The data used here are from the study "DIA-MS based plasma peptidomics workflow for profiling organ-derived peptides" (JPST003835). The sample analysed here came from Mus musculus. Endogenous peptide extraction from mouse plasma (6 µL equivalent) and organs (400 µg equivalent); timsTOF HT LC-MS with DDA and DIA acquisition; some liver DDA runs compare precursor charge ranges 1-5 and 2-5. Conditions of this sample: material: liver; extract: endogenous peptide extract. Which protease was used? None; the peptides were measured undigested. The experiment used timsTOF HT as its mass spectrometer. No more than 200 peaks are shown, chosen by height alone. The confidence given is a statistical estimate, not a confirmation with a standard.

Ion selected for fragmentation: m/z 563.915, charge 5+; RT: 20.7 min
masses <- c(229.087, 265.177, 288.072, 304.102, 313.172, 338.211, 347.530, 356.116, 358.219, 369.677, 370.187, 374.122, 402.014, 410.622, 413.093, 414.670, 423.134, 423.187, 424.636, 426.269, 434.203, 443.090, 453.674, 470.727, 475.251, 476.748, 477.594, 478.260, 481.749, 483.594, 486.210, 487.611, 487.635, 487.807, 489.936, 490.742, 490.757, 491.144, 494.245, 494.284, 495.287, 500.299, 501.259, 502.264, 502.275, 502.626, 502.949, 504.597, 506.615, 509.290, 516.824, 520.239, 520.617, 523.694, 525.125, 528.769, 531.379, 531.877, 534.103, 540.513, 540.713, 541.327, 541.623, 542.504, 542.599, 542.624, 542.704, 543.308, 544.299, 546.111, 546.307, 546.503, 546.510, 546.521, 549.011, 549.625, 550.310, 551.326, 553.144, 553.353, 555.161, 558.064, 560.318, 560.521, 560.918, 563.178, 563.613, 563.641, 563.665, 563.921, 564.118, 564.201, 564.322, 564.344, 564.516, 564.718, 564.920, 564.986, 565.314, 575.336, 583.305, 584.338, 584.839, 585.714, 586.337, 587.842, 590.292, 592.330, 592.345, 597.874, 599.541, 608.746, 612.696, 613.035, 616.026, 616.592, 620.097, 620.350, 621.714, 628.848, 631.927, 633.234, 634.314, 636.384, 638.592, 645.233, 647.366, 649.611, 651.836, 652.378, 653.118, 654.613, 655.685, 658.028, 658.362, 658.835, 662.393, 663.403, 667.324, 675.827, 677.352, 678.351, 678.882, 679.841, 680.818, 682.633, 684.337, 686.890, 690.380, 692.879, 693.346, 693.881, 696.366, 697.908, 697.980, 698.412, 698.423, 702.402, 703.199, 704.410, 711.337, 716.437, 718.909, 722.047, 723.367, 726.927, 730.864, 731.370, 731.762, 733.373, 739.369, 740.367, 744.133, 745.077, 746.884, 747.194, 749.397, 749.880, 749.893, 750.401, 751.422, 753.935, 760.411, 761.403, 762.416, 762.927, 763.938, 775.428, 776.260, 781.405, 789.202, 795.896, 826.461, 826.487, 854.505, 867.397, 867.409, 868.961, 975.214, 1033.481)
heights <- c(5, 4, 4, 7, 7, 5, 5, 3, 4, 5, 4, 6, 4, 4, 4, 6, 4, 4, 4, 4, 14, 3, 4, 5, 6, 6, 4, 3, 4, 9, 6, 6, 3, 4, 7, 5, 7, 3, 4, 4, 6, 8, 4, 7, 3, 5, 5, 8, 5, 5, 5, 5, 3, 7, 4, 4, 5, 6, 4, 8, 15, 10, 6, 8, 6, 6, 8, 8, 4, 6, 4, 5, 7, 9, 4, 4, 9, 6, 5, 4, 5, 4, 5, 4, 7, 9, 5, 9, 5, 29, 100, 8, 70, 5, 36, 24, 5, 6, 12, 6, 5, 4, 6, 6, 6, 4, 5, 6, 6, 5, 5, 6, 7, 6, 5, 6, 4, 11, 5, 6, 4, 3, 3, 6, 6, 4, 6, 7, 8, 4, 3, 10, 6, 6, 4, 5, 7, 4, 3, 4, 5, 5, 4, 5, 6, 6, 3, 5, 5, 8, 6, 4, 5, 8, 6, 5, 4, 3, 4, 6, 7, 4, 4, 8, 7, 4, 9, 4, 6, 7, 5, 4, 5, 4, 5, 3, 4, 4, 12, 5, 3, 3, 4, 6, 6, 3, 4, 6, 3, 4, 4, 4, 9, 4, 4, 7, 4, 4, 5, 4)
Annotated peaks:
541.33	y9^2
597.87	y10^2 +L
662.39	y11^2 +E
697.91	y12^2 +A
762.42	y13^2 +E
826.49	y14^2 +K
551.33	y14^3
612.70	y16^3 +LA
546.51	y23^5
494.28	b4
369.68	b6^2 +ED
867.40	b7 +E
434.20	b7^2
490.74	b8^2 +L
746.88	b13^2
560.32	parent-18^5
560.52	parent-18^5+i
613.04	y16^3+i
698.41	y12^2+i
Sequence: SIRHEDELLAKEAELTKVREKHLA
Confidence: highly likely
Molecular formula: C122H207N37O39
Matched intensity: 9%
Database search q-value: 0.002
Protein: Myosin-9 (Myh9, Q8VDD5)
Position in protein: 840-863
Species: Mus musculus
Measured neutral mass: 2814.539 Da
Order not shown by the fragments: I2-H4, E5-D6, L9-A10, T16-A24